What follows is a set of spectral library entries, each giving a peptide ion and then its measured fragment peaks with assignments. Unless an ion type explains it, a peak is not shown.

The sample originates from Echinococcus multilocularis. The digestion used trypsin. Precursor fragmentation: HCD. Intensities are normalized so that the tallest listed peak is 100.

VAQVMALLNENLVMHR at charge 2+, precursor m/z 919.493
299.172; 100 "b_3"
1125.582; 68 "y_9"
1012.500; 60 "y_8"
1309.705; 53 "y_11"
1440.744; 44 "y_12"
1238.666; 43 "y_10"
175.119; 34 "y_1"
443.219; 30 "y_3"
171.113; 25 "b_2"
398.240; 23 "b_4"
200.103; 21 "AQ internal"
769.415; 21 "y_6"
312.178; 18 "y_2"
302.154; 16 "VMA internal"
898.459; 16 "y_7"
542.288; 15 "y_4"
600.315; 15 "b_6"
430.211; 14 "AQVM internal"
231.117; 12 "VM internal"
200.139; 12 "QV-CO internal"
228.134; 10 "QV internal"
1539.815; 10 "y_13"
995.469; 9 "y_8-NH3"
143.118; 9 "a_2"
370.244; 8 "a_4"
316.169; 8 "MAL internal"
1292.672; 7 "y_11-NH3"
512.255; 7 "b_5-NH3"
203.085; 7 "MA internal"
713.400; 6 "b_7"
1108.563; 6 "y_9-NH3"
415.235; 6 "VMAL internal"
529.278; 6 "b_5"
426.191; 6 "y_3-NH3"
271.176; 5 "a_3"
203.121; 4 "VM-CO internal"
583.291; 4 "b_6-NH3"
1221.631; 4 "y_10-NH3"
359.174; 4 "QVM internal"
How sure: 0.99

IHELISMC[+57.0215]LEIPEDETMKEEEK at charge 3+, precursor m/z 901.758
1364.588; 100 "y_11"
682.797; 48 "y_11^2"
251.150; 40 "b_2"
1226.589; 36 "b_10"
380.193; 35 "b_3"
984.461; 28 "b_8"
493.278; 26 "b_4"
606.360; 25 "b_5"
243.134; 14 "EL internal"
403.165; 13 "C[+57.0215]LE internal"
1138.493; 13 "y_9"
894.430; 13 "y_7"
258.145; 12 "y_2-H2O"
806.428; 12 "b_7-H2O"
342.129; 11 "PED internal"
662.337; 11 "y_5"
199.107; 10 "PE-CO internal"
693.398; 10 "b_6"
1097.540; 10 "b_9"
824.436; 10 "b_7"
675.381; 9 "b_6-H2O"
215.139; 9 "EL-CO internal"
1477.673; 9 "y_12"
227.102; 9 "PE internal"
1346.581; 9 "y_11-H2O"
1023.468; 8 "y_8"
276.156; 8 "y_2"
1339.667; 8 "b_11"
793.367; 7 "y_6"
223.155; 7 "a_2"
471.174; 7 "PEDE internal"
739.343; 7 "y_12^2"
876.423; 7 "y_7-H2O"
534.235; 6 "y_4"
How sure: 0.99

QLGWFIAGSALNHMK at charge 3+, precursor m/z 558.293
928.467; 100 "y_9"
159.092; 99 "imm W"
244.108; 90 "GW internal"
857.430; 86 "y_8"
614.308; 76 "b_5-H2O"
120.081; 75 "imm F"
233.165; 74 "FI-CO internal"
642.337; 46 "y_5"
415.212; 43 "y_3"
529.254; 43 "y_4"
468.226; 42 "b_4-NH3"
214.155; 41 "a_2"
216.115; 34 "GW-CO internal"
713.380; 33 "y_6"
391.176; 28 "GWF internal"
129.066; 28 "AG internal"
800.405; 25 "y_7"
357.192; 24 "y_6^2"
632.322; 24 "b_5"
278.153; 22 "y_2"
727.392; 20 "b_6-H2O"
242.150; 19 "b_2"
225.123; 19 "b_2-NH3"
269.107; 18 "HM internal"
224.139; 17 "b_2-H2O"
1041.544; 17 "y_10"
129.102; 16 "y_1-H2O"
512.230; 16 "y_4-NH3"
840.405; 15 "y_8-NH3"
252.109; 15 "NH internal"
147.112; 15 "y_1"
467.239; 15 "b_4-H2O"
261.160; 14 "FI internal"
464.737; 14 "y_9^2"
910.454; 13 "y_9-H2O"
400.706; 13 "y_7^2"
How sure: 0.99

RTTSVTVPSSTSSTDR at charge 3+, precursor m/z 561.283
937.420; 100 "y_9"
717.426; 85 "a_7"
628.340; 79 "b_6-H2O"
646.350; 73 "b_6"
840.367; 64 "y_8"
745.417; 64 "b_7"
753.334; 47 "y_7"
175.119; 45 "y_1"
469.214; 34 "y_9^2"
666.303; 26 "y_6"
157.097; 25 "PS-CO internal"
565.257; 24 "y_5"
446.235; 21 "b_4"
185.092; 21 "PS internal"
919.409; 21 "y_9-H2O"
618.358; 20 "a_6"
545.300; 20 "b_5"
314.673; 16 "b_6-H2O^2"
173.128; 12 "VT-CO internal"
478.223; 11 "y_4"
822.350; 9 "y_8-H2O"
167.081; 8 "PS-H2O internal"
418.240; 8 "a_4"
517.307; 7 "a_5"
323.677; 7 "b_6^2"
735.323; 6 "y_7-H2O"
201.124; 5 "VT internal"
How sure: 0.99